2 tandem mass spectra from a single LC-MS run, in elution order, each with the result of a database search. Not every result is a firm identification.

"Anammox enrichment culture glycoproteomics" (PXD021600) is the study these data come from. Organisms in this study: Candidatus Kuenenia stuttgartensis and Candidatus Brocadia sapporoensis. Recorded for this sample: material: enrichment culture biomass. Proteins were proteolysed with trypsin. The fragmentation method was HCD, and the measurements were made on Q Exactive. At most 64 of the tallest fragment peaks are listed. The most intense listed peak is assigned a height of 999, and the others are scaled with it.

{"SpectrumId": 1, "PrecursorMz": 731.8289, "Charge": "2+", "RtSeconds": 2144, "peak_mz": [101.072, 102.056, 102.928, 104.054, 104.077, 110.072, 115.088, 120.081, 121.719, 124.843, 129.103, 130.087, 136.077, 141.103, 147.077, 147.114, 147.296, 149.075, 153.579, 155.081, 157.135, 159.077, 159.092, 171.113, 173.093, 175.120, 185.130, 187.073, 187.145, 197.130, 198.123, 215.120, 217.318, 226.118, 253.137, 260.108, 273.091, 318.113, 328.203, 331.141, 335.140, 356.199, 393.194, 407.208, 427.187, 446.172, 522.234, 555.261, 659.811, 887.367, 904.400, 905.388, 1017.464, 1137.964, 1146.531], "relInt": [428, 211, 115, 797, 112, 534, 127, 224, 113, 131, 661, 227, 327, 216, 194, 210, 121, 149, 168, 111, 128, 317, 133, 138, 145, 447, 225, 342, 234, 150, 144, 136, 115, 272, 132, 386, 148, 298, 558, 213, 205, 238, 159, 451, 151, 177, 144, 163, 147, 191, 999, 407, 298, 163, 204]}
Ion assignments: imm(Q) 101.072, imm(M) 104.054, imm(H) 110.072, a2 159.077, y1 175.120, b2 187.073, b3 318.113, y3 407.208, b4 446.172, y4 522.234, y8-NH3 887.367, y8 904.400
Top candidate: DAMQISGHTDMTR
Probability: 90%
Protein: Putative assembly protein (KsCSTR_37230, Q1Q6A1)
Protein's organism: Kuenenia stuttgartiensis
Precursor neutral mass: 1461.643 Da

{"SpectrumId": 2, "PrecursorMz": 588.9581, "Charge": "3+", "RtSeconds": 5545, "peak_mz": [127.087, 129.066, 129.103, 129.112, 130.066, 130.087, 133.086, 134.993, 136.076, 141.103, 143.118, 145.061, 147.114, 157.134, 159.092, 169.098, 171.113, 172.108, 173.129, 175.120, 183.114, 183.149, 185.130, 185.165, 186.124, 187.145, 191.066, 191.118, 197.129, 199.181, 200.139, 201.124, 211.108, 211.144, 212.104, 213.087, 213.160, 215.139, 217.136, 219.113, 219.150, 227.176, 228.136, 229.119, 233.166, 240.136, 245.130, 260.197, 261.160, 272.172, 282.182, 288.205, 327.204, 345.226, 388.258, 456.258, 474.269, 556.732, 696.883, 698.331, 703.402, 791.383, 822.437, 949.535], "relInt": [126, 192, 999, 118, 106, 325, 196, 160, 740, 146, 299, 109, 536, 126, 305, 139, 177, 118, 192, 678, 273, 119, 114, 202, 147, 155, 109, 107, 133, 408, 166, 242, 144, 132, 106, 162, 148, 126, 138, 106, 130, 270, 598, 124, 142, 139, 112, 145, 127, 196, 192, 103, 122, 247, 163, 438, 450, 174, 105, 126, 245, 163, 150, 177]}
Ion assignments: -
Top candidate: not identified
Precursor neutral mass: 1763.852 Da